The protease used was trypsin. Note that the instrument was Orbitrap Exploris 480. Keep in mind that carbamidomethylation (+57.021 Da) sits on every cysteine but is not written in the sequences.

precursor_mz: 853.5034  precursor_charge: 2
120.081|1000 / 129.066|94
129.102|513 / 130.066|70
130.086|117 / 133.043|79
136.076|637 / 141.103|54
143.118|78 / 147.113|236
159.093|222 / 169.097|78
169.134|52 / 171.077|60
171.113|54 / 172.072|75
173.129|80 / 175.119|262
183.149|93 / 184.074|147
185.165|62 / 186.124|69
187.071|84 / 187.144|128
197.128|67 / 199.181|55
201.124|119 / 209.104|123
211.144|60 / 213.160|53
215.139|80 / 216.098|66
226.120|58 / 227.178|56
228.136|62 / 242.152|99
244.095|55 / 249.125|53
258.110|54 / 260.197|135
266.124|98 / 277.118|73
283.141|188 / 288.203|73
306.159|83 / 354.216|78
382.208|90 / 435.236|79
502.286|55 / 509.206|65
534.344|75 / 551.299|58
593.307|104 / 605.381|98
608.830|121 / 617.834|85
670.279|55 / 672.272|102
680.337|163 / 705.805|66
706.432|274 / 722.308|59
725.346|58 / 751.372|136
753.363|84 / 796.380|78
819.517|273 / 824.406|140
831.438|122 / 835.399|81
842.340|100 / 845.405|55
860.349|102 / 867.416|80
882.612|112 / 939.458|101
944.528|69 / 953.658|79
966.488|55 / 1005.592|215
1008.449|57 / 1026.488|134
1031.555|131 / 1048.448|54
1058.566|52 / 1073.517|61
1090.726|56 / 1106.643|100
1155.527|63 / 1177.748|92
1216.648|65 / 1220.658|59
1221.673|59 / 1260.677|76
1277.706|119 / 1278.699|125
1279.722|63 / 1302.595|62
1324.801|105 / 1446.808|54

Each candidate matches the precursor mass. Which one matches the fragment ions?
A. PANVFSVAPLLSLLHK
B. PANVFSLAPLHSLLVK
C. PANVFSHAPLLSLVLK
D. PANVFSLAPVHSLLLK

Select C (PANVFSHAPLLSLVLK). Tally of matched b and y ions: 6 for A, 7 for B, 11 for C and 9 for D.

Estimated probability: 99%
Marked peaks: 120.081 (imm. F), 129.102 (y1-H2O), 130.086 (y1-NH3), 141.103 (a2), 147.113 (y1), 169.097 (b2), 260.197 (y2), 283.141 (b3), 306.159 (int. HAP), 354.216 (a4), 382.208 (b4), 608.830 (b12-H2O²⁺), 617.834 (b12²⁺), 753.363 (b7), 824.406 (b8), 882.612 (y8), 1216.648 (b12-H2O), 1324.801 (y12), 1446.808 (b14)